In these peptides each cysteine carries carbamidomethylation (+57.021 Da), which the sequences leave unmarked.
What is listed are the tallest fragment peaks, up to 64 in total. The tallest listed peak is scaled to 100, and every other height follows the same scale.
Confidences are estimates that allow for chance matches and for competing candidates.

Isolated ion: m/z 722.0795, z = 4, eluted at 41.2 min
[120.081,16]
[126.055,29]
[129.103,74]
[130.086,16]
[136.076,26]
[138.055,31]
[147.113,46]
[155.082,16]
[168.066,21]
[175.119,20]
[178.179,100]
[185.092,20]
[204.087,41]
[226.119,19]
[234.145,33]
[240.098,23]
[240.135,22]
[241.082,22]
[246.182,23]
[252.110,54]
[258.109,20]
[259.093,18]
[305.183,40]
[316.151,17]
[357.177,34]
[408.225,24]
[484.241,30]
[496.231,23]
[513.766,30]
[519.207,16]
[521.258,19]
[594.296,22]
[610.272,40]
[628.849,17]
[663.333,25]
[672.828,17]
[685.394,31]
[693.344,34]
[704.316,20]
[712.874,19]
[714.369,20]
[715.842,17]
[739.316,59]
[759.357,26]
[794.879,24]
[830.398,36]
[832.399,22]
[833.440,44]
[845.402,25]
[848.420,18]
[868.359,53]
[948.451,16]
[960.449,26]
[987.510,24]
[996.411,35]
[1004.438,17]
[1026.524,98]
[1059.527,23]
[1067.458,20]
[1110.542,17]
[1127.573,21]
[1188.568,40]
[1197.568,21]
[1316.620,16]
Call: HNPFNEEQAETASSDTTPVHTTSQEK
Match probability: 0.99
Modified residues: none | Elemental formula: C119H181N35O49 | Monoisotopic mass: 2884.2747 Da | Precursor mass error: +4.9 ppm | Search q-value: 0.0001 | Organism: Mus musculus | Precursor neutral mass: 2884.289 Da | Order not fixed by the main ion series: H1-N2, P3-F4, S14-T16, P18-V19, T21-E25
Annotation: imm F = 120.08; y1-H2O = 129.10; y1-NH3 = 130.09; y1 = 147.11; b2 = 252.11; b4 = 496.23; y9^2+ = 513.77; b5 = 610.27; y6 = 693.34; y13^2+ = 715.84; b6 = 739.32; y14^2+ = 759.36; y15^2+ = 794.88; y7 = 830.40; y16^2+ = 845.40; b7 = 868.36; b8 = 996.41; y9 = 1026.52; b9 = 1067.46; y10-NH3 = 1110.54; y10 = 1127.57

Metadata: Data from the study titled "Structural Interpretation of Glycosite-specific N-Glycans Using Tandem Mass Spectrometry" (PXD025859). Recorded for this sample: organism: Mus musculus; material: brain; treatment: hexosaminidase. Proteins were cut into peptides with trypsin. Acquired on Orbitrap Fusion Lumos with HCD.